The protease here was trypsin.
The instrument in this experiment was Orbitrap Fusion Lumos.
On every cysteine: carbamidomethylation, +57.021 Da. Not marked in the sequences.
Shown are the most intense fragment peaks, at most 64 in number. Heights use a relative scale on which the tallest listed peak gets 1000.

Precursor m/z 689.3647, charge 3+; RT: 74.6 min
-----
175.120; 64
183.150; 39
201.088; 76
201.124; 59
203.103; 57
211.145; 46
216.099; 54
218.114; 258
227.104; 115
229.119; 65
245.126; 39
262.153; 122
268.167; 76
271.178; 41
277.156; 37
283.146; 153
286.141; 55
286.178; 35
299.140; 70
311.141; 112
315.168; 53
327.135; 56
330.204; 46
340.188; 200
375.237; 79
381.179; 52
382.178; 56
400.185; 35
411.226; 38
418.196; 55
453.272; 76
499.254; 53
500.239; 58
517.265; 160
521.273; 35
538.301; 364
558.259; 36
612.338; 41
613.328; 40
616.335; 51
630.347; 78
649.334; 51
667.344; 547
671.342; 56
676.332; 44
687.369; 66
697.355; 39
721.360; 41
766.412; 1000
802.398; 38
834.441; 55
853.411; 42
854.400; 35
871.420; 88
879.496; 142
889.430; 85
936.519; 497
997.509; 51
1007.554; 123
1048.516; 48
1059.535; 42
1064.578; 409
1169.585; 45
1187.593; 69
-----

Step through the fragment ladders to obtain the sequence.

With m/z 689.3647 and charge 3+, the precursor has a neutral mass of 2065.072 Da.

Reading the y ions from the C-terminus, with water plus a proton (19.018) as the start:
y1 175.120: +156.102 = R
y2 262.153: +87.033 = S
y3 375.237: +113.084 = L/I
y4 538.301: +163.064 = Y
y5 667.344: +129.043 = E
y6 766.412: +99.068 = V
y7 879.496: +113.084 = L/I
y8 936.519: +57.023 = G
y9 1007.554: +71.035 = A
y10 1064.578: +57.024 = G
Remainder from the last y ion to MH+: 1001.50 = an unassigned stretch

b series, N-terminal residue first, counted from a proton (1.007):
b2 203.103: +202.096 = a gap that may be A + M, or T + T (this step gives no order)
b4 418.196: +215.093 = a gap that may be N + T, or Q + S (this step gives no order)
b5 517.265: +99.069 = V
b6 630.347: +113.082 = L/I
b7 687.369: +57.022 = G
b8 802.398: +115.029 = D
b9 889.430: +87.032 = S
b11 1059.535: +170.105 = a gap that may be A + V, or G + L/I (this step gives no order)
b ion 1187.593: +128.058 = a gap that may be Q, or A + G (this step gives no order)

Across the two ladders, b 889.430 to the complement of y 1064.578: 113.08 = L/I

Partial sequence: <gap 202.096><gap 215.093>VLGDSLGAGLVEYLSR. L is written for L/I.

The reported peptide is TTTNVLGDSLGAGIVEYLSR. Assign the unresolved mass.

TT weighs 202.095, for the gap of 202.096.
TN weighs 215.091, for the gap of 215.093.
Its calculated mass is 2065.069 Da, and the precursor gives 2065.072.

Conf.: very strong
Fragment matches:
y1	175.120
SL internal	201.124
b2	203.103
TN internal	216.099
VE internal	229.119
y2-NH3	245.126
y2	262.153
YL internal	277.156
b3-H2O	286.141
TNV internal	315.168
y3	375.237
b4-H2O	400.185
b4	418.196
b5-H2O	499.254
b5-NH3	500.239
b5	517.265
y4-NH3	521.273
y4	538.301
b6-H2O	612.338
b6-NH3	613.328
b6	630.347
y5-H2O	649.334
y5	667.344
b7	687.369
y6	766.412
b8	802.398
b9-H2O	871.420
y7	879.496
b9	889.430
y8	936.519
y9	1007.554
b11	1059.535
y10	1064.578
b13-H2O	1169.585
b13	1187.593